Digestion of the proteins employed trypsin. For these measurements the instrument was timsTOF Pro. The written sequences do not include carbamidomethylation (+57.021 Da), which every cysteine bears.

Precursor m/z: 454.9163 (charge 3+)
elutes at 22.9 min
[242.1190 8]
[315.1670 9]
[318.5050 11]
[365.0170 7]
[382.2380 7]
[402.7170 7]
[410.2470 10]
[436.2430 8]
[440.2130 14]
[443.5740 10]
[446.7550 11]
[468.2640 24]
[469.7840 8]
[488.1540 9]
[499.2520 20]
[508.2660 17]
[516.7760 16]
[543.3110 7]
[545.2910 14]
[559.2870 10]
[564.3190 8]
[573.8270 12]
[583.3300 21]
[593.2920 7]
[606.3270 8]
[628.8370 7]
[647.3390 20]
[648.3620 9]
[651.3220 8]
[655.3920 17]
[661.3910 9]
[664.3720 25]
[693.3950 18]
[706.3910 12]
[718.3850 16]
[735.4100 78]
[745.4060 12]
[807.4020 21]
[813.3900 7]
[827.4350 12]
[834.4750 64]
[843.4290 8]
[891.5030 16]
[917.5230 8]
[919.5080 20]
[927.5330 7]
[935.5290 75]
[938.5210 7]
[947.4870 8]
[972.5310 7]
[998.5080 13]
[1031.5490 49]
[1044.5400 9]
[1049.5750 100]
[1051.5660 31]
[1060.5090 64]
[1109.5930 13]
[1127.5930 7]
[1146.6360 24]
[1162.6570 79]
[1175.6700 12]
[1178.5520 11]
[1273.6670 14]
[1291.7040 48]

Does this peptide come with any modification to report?
Modifications to report: none.

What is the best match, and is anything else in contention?
AELNTVARPYTK
Estimated probability: 0.99

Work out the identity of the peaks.
int. NTV 315.1670
y8++ 468.2640
y9-NH3++ 516.7760
y5-NH3+ 647.3390
y5+ 664.3720
y6-NH3+ 718.3850
y6+ 735.4100
y7+ 834.4750
y8-H2O+ 917.5230
y8+ 935.5290
y9-H2O+ 1031.5490
y9+ 1049.5750
y10+ 1162.6570
y11-H2O+ 1273.6670
y11+ 1291.7040

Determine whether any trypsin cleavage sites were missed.
Missed cleavages: none.